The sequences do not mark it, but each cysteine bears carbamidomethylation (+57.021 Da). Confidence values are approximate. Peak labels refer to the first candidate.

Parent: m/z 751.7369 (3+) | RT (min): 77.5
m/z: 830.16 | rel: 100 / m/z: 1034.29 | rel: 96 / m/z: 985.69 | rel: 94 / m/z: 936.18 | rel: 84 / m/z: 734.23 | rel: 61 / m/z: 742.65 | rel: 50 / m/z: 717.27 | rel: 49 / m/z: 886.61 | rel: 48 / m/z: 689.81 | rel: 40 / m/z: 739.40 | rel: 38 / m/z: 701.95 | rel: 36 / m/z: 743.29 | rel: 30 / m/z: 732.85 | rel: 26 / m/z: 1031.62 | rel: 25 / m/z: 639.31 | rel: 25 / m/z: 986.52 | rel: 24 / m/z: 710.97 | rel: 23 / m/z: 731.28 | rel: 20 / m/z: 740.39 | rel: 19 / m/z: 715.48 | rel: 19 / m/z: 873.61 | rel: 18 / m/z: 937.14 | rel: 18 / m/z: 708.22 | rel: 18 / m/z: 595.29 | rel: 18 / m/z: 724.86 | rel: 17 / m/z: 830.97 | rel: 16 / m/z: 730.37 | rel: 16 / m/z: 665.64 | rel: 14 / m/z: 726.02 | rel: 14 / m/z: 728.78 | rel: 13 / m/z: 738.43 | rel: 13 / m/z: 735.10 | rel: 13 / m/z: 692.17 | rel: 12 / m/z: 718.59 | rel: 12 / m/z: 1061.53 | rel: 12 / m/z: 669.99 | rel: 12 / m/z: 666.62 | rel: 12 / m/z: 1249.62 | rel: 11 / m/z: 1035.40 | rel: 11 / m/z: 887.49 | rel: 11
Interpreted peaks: 830.16 -> y15^2, 1034.29 -> y19^2, 985.69 -> y18^2, 936.18 -> y17^2, 734.23 -> b13^2, 717.27 -> y13^2, 886.61 -> y16^2, 689.81 -> y19^3, 639.31 -> y6, 873.61 -> y8, 595.29 -> b5, 692.17 -> b6, 1061.53 -> y10 or b9-H2O, 1249.62 -> b11
Best match: WPVVIPEEELGMSFPGIKPK, 99%
Calculated mass: 2252.1915 Da; Explained intensity: 56%; Cleavages seen: 11 of 19; Neutral mass: 2252.189 Da

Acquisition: Protein digestion was performed with trypsin. Fragmentation type: CID. Fragment m/z values are accurate only to about 0.5.